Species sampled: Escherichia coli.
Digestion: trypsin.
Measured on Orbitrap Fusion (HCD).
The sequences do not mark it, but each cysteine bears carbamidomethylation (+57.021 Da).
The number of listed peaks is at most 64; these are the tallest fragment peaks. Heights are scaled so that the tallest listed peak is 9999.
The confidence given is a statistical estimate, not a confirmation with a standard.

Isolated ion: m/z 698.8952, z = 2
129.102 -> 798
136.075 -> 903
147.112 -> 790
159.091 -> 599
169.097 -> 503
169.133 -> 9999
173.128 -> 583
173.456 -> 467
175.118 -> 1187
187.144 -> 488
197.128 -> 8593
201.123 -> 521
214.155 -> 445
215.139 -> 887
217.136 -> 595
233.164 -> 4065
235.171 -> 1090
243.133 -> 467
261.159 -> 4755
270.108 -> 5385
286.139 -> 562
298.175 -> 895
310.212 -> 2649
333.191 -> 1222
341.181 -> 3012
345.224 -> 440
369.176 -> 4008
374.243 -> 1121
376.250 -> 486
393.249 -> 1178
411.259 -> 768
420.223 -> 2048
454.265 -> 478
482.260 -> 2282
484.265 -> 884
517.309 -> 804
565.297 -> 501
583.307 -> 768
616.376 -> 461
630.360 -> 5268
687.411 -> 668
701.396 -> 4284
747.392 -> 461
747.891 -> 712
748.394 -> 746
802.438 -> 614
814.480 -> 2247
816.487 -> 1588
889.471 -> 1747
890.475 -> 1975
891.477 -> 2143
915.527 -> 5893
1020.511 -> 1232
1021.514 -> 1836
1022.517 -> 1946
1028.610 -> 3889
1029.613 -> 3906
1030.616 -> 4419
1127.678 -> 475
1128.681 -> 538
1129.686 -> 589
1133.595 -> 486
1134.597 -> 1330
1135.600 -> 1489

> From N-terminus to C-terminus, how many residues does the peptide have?
Peptide length = 13 residues.

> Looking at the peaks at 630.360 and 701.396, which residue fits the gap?
With a residue mass of 71.037, alanine (A) matches the gap of 71.036.

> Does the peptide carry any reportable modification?
The answer is no.

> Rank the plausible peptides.
GDPVITIAPLSWK
Assignment confidence: 99%

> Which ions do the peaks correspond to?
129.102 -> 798 y_1-H2O+
136.075 -> 903 ?
147.112 -> 790 y_1+
159.091 -> 599 imm W
169.097 -> 503 ?
169.133 -> 9999 ?
173.128 -> 583 ?
173.456 -> 467 ?
175.118 -> 1187 ?
187.144 -> 488 ?
197.128 -> 8593 ?
201.123 -> 521 ?
214.155 -> 445 ?
215.139 -> 887 ?
217.136 -> 595 ?
233.164 -> 4065 ?
235.171 -> 1090 ?
243.133 -> 467 ?
261.159 -> 4755 ?
270.108 -> 5385 b_3+
286.139 -> 562 ?
298.175 -> 895 internal PLS
310.212 -> 2649 internal PVI
333.191 -> 1222 y_2+
341.181 -> 3012 a_4+
345.224 -> 440 ?
369.176 -> 4008 b_4+
374.243 -> 1121 ?
376.250 -> 486 ?
393.249 -> 1178 ?
411.259 -> 768 internal PVIT
420.223 -> 2048 y_3+
454.265 -> 478 a_5+
482.260 -> 2282 b_5+
484.265 -> 884 ?
517.309 -> 804 ?
565.297 -> 501 b_6-H2O+
583.307 -> 768 b_6+
616.376 -> 461 ?
630.360 -> 5268 y_5+
687.411 -> 668 ?
701.396 -> 4284 y_6+
747.392 -> 461 ?
747.891 -> 712 ?
748.394 -> 746 ?
802.438 -> 614 ?
814.480 -> 2247 y_7+
816.487 -> 1588 ?
889.471 -> 1747 ?
890.475 -> 1975 ?
891.477 -> 2143 ?
915.527 -> 5893 y_8+
1020.511 -> 1232 ?
1021.514 -> 1836 ?
1022.517 -> 1946 ?
1028.610 -> 3889 y_9+
1029.613 -> 3906 y_9+ iso1
1030.616 -> 4419 y_9+ iso2
1127.678 -> 475 y_10+
1128.681 -> 538 y_10+ iso1
1129.686 -> 589 y_10+ iso2
1133.595 -> 486 ?
1134.597 -> 1330 ?
1135.600 -> 1489 ?
Further peaks fit a co-eluting peptide: LFLMSDAVTAGLR, charge 2, m/z 697.38; its peaks: y_1+ at 175.12, b_2+ at 261.16, y_3+ at 345.22, b_3+ at 374.24, y_5+ at 517.31, y_6+ at 616.38, y_7+ at 687.41, y_8+ at 802.44, y_9+ at 889.47, y_10+ at 1020.51, y_11+ at 1133.60